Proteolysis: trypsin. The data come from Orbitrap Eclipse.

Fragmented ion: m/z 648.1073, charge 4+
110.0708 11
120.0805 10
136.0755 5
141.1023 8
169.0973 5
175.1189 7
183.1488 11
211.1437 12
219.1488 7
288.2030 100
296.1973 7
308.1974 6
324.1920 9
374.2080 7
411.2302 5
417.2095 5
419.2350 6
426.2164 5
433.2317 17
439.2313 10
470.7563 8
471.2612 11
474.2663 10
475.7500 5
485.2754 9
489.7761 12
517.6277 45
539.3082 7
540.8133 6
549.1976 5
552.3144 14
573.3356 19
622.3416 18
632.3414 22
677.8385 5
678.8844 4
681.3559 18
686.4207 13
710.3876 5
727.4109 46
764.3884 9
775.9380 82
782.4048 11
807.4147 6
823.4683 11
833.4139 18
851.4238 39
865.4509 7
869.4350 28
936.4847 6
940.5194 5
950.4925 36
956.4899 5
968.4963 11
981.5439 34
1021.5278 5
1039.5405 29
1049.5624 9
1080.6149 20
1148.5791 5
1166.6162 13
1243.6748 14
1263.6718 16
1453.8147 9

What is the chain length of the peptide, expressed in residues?
Peptide length = 24 residues.

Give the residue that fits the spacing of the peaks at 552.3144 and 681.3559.
That is a gap of 129.0415, so it matches glutamate (E) (residue mass 129.0426).

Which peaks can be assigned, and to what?
175.1189  y1 +R
288.2030  y2 +I
474.2663  y4 +AD
573.3356  y5 +V
686.4207  y6 +L
981.5439  y9 +GTH
1080.6149  y10 +V
540.8133  y10++
1243.6748  y11 +Y
622.3416  y11++
678.8844  y12++ +L
1453.8147  y13 +P
727.4109  y13++
485.2754  y13+++
775.9380  y14++ +P
517.6277  y14+++
439.2313  b4
552.3144  b5 +L
681.3559  b6 +E
782.4048  b7 +T
869.4350  b8 +S
968.4963  b9 +V
1039.5405  b10 +A
764.3884  b7-H2O
851.4238  b8-H2O
426.2164  b8-H2O++
950.4925  b9-H2O
475.7500  b9-H2O++
1021.5278  b10-H2O
1049.5624  b20-H2O++
141.1023  AP-CO internal
169.0973  AP internal
183.1488  PL-CO internal
211.1437  PL internal
308.1974  PPL internal
374.2080  PLY internal
471.2612  PPLY internal
110.0708  H immonium
136.0755  Y immonium

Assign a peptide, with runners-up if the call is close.
#1 TSIHLETSVAPPLYVGTHLVADIR 99%

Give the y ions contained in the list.
y1, y2, y4, y5, y6, y9, y10, y11, y12, y13 and y14.

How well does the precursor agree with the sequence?
Computed m/z 648.1063, giving +1.5 ppm error.